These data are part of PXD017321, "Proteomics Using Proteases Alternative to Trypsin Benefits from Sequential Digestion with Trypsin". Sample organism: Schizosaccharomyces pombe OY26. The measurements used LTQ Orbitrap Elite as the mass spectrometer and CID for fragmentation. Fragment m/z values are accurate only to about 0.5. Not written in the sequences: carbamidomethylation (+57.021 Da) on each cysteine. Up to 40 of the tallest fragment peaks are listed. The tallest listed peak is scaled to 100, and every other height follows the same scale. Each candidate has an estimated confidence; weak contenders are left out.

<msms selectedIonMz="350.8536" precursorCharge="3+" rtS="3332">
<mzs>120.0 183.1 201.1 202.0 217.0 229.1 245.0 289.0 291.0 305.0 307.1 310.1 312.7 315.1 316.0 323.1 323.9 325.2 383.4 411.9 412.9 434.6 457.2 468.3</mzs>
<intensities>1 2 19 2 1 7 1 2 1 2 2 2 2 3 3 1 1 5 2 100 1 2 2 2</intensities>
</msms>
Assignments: y(6)++ (383.4) | y(7)++ (411.9) | b(2) (229.1) | a(2) (201.1)
Proposed sequence: DLGVKEKDF - strong
PTMs: none
Elemental formula: C47H75N11O16
Calculated mass: 1049.5393 Da
Share of listed intensity explained: 78%
Bonds covered: 2 of 8
Source protein: Alcohol dehydrogenase 4 (adh4, Q09669)
Protein's organism: Schizosaccharomyces pombe
Residues the ladder does not order: D1-L2, V4-F9